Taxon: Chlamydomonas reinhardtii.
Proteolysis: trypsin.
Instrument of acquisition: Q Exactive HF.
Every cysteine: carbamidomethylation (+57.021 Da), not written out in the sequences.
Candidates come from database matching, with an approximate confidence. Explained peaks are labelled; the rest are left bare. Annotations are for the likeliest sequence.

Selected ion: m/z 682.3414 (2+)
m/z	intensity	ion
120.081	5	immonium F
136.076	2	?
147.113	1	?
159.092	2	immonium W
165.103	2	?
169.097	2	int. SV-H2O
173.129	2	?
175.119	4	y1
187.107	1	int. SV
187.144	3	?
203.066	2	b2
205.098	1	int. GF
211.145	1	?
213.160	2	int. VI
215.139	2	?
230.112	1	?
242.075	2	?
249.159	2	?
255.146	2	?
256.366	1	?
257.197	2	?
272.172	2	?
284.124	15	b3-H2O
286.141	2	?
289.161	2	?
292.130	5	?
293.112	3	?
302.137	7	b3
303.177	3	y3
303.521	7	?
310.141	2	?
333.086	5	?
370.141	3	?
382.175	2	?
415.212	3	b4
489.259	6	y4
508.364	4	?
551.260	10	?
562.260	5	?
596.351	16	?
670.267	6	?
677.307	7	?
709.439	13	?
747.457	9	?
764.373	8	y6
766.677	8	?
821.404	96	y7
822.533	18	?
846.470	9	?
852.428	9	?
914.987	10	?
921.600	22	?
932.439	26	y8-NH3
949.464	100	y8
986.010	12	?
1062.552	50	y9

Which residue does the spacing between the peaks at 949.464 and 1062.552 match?
Gap 113.088: leucine or isoleucine (L/I), residue mass 113.084.

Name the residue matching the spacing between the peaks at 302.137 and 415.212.
The difference is 113.075, which corresponds to leucine or isoleucine (L/I), residue mass 113.084.

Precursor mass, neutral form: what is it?
1362.668 Da, which is the difference m/z − 1.00728 multiplied by 2.

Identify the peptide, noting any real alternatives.
DSVIQGFQWGAR (0.99)

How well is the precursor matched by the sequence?
From the calculated m/z, 682.3413, an error of +0.1 ppm follows.

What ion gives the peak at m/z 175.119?
m/z: 175.119 | Ion: y1 | Description: the last residue (R), charge 1+